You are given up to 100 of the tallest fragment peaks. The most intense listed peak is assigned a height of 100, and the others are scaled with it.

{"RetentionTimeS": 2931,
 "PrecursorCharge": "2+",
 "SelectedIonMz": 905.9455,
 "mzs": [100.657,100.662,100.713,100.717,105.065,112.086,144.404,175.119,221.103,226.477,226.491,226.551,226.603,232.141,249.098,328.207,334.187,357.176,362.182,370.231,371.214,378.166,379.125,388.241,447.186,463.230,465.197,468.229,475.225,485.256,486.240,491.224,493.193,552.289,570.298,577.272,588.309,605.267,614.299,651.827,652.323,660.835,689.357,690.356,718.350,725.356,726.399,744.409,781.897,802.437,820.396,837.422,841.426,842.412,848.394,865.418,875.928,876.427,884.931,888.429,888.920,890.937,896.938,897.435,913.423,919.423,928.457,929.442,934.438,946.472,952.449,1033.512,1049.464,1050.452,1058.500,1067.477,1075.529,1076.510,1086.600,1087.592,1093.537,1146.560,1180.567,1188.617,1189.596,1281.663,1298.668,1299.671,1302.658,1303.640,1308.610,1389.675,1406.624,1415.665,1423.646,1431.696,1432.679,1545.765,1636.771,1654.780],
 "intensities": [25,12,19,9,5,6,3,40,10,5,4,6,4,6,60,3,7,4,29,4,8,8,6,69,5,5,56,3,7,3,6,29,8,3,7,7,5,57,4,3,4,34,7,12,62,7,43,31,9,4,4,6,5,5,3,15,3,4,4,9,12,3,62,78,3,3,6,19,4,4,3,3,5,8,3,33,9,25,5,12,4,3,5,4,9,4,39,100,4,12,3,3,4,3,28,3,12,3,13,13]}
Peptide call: [Gln->pyro-Glu]-QHIENLFSDLQDGRR
Posterior probability: 99%
Alternatives: none
Theoretical neutral mass: 1809.8758 Da; Mass error: +0.4 ppm; Intensity explained: 68%; Bonds covered: 12 of 14; Source protein: Dystrophin (DMD, P11532); Position in protein: 35-49; Species: Homo sapiens; Measured neutral mass: 1809.876 Da
Assigned peaks: 897.435 precursor-NH3 2+; 388.241 y_3; 718.350 b_6; 896.938 precursor-H2O 2+; 249.098 b_2; 605.267 b_5; 726.399 y_6-H2O; 175.119 y_1; 660.835 y_11 2+; 1067.477 b_9; 744.409 y_6; 362.182 b_3; 491.224 b_4; 1423.646 b_12; 1076.510 y_9-NH3; 929.442 y_8-NH3; 865.418 b_7; 1636.771 b_14; 1303.640 y_11-NH3; 1432.679 y_12-NH3; 690.356 a_6; 221.103 a_2; 1075.529 y_9-H2O; 781.897 y_13 2+; 1189.596 y_10-NH3; 1050.452 b_9-NH3; 371.214 y_3-NH3; 577.272 a_5; 334.187 a_3; 725.356 y_12 2+; 837.422 a_7; 112.086 R-NH3 immonium; 928.457 y_8-H2O; 486.240 y_4-NH3; 1049.464 b_9-H2O; 1180.567 b_10; 842.412 y_7-NH3; 841.426 y_7-H2O; 463.230 a_4; 934.438 b_8-H2O; 652.323 y_11-NH3 2+; 370.231 y_3-H2O; 1093.537 y_9; 1302.658 y_11-H2O; 614.299 y_5-NH3; 1188.617 y_10-H2O; 946.472 y_8; 1406.624 b_12-NH3; 357.176 internal-IEN; 952.449 b_8; 1308.610 b_11; 1545.765 y_13-NH3; 1431.696 y_12-H2O; 848.394 b_7-NH3; 651.827 y_11-H2O 2+; 485.256 y_4-H2O

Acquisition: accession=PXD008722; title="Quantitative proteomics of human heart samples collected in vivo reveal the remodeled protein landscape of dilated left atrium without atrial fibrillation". The sample was sourced from Homo sapiens. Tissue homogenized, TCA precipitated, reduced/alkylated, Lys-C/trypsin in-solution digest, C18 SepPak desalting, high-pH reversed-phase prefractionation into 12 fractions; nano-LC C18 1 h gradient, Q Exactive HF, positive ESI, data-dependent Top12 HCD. The protein sample was treated with trypsin for digestion. Fragmentation type: HCD.